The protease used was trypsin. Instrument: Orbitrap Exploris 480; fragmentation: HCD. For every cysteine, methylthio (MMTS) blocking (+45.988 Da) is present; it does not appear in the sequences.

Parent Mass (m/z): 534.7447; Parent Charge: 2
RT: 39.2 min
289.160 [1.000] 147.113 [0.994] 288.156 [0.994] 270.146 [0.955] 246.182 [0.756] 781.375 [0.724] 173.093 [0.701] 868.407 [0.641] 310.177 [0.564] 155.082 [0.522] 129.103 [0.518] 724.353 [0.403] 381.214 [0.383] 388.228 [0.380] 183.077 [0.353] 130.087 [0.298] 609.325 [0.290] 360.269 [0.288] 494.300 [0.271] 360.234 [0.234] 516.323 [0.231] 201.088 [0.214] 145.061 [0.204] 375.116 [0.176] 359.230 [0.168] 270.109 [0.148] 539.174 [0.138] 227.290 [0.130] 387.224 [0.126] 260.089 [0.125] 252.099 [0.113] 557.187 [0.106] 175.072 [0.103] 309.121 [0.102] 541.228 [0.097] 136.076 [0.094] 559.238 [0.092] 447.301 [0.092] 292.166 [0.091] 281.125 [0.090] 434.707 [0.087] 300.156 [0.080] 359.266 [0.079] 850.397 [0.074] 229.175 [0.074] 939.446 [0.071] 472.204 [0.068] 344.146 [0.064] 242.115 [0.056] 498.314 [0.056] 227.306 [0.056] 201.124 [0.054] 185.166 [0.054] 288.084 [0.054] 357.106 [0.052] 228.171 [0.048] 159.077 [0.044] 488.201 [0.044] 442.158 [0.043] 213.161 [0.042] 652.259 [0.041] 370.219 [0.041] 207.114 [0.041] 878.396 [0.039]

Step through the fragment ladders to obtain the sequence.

The precursor ion at m/z 534.7447 carries charge 2+, so its neutral mass is 1067.475 Da.

y series, read from the C-terminus, beginning at water plus a proton (19.018):
y1 147.113: +128.095 = K
y2 310.177: +163.064 = Y
y3 381.214: +71.037 = A
y4 494.300: +113.086 = L/I
y5 609.325: +115.025 = a gap consistent with D
y6 724.353: +115.028 = D
y7 781.375: +57.022 = G
y8 868.407: +87.032 = S
y9 939.446: +71.039 = A
MH+ exceeds the last y ion by 129.04, corresponding to E

Together the steps give EASGD(115.025 Da)LAYK, with each open stretch written as its mass. L is written for L/I.

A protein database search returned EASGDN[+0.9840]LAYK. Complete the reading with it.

115.025: N[+0.9840], 115.027 by calculation
Calculated mass 1067.477 Da; observed 1067.475 Da.

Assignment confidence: firm
Peak annotations: 129.103 = y_1-H2O+ | 130.087 = y_1-NH3+ | 136.076 = immonium Y | 145.061 = int(SG) | 147.113 = y_1+ | 159.077 = int(AS) | 173.093 = a_2+ | 183.077 = b_2-H2O+ | 201.088 = b_2+ | 260.089 = int(SGD) | 270.109 = b_3-H2O+ | 288.084 = int(GDN[+0.9840]) | 292.166 = y_2-H2O+ | 300.156 = int(N[+0.9840]LA) | 310.177 = y_2+ | 344.146 = int(DN[+0.9840]L) | 375.116 = int(SGDN[+0.9840]) | 381.214 = y_3+ | 434.707 = y_8++ | 442.158 = b_5-H2O+ | 494.300 = y_4+ | 557.187 = b_6-H2O+ | 609.325 = y_5+ | 724.353 = y_6+ | 781.375 = y_7+ | 850.397 = y_8-H2O+ | 868.407 = y_8+ | 939.446 = y_9+